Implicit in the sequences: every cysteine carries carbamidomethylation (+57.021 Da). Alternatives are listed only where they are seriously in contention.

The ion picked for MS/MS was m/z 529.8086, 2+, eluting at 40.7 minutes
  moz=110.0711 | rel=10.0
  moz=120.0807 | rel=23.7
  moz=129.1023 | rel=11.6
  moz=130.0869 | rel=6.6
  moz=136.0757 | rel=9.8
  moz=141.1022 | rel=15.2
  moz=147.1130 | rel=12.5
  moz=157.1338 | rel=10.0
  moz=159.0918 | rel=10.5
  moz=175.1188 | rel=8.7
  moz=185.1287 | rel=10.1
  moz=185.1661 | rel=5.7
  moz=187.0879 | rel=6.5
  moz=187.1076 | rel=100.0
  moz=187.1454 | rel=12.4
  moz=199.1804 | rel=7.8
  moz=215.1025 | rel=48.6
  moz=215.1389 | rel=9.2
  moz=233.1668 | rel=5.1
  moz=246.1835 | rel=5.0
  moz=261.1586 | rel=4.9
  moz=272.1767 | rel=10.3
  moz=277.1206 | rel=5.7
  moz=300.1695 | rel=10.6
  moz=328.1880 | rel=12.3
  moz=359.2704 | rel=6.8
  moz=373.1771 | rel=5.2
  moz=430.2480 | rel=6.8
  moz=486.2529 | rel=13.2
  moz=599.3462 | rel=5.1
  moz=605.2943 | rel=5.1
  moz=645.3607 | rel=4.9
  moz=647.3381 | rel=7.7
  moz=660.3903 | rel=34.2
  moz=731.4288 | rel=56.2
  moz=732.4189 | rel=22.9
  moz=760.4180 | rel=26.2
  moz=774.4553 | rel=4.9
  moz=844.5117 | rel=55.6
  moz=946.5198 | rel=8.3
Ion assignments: y1 +K (147.1130), y2 +V (246.1835), y3 +L (359.2704), y6 +SDV (660.3903), y7 +A (731.4288), y8 +L (844.5117), b2 +DV (215.1025), b3 +L (328.1880), b5 +AS (486.2529), y1-18 (129.1023), y1-17 (130.0869), a2 (187.1076), internal LA-28 (157.1338), internal LA (185.1287)
ID: DVLASDVLVK, secure
Molecular formula: C47H83N11O16
Calculated mass: 1057.6019 Da
Precursor mass error: +0.7 ppm
Observed mass: 1057.603 Da
Stretches of unproven order: D1-V2, D6-V7

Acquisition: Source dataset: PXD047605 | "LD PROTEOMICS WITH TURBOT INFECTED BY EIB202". The sample is from Scophthalmus maximus. Proteins were cut into peptides with trypsin. MS/MS on Q Exactive HF, fragmentation by HCD.